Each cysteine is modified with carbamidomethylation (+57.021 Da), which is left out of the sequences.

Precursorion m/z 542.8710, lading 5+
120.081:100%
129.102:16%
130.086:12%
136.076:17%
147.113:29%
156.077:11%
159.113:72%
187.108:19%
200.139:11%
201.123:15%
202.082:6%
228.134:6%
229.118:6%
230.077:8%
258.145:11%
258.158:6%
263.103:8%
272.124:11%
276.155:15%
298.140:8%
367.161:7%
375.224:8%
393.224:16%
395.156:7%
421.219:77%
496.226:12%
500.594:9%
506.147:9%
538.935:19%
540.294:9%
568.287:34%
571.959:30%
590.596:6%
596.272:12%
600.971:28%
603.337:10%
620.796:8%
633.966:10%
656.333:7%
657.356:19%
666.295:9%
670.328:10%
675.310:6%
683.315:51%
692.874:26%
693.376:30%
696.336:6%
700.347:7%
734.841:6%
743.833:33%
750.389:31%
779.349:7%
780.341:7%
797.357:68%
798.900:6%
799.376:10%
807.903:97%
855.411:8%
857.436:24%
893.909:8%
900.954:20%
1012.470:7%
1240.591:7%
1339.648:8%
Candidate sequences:
- RTYFDNLSVDDAPKRDVDEVVEK | confident
Mass error: -2.2 ppm | Matched intensity: 82% | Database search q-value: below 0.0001 | Source protein: Kinesin-like protein KIF20B isoform X1 (LOC113499871, A0A7E5W7P1) | Position in protein: 1052-1074 | Protein's organism: Trichoplusia ni | Measured neutral mass: 2709.319 Da
Ion assignments: 147.113 -> y1 | 276.155 -> y2 | 375.224 -> y3 | 603.337 -> y5 | 657.356 -> y11^2+ | 692.874 -> y12^2+ | 750.389 -> y13^2+ | 500.594 -> y13^3+ | 807.903 -> y14^2+ | 538.935 -> y14^3+ | 857.436 -> y15^2+ | 571.959 -> y15^3+ | 900.954 -> y16^2+ | 600.971 -> y16^3+ | 258.158 -> b2 | 421.219 -> b3 | 568.287 -> b4 | 683.315 -> b5 | 797.357 -> b6 | 855.411 -> b22^3+ | 129.102 -> y1-18 | 130.086 -> y1-17 | 258.145 -> y2-18 | 700.347 -> y6-18 | 798.900 -> y14-18^2+ | 779.349 -> b6-18 | 393.224 -> a3 | 540.294 -> a4 | 159.113 -> SV-28 internal | 187.108 -> SV internal | 200.139 -> NL-28 internal | 201.123 -> LS internal | 202.082 -> DN-28 internal | 228.134 -> NL internal | 229.118 -> EV internal | 230.077 -> DN internal | 263.103 -> FD internal | 120.081 -> imm(F) | 136.076 -> imm(Y) | 693.376 -> y12^2+ isotope

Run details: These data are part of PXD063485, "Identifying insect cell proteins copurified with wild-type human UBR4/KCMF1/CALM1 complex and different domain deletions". The sample comes from Trichoplusia ni. Protease used: trypsin. Instrument = Orbitrap Exploris 480; fragmentation = HCD.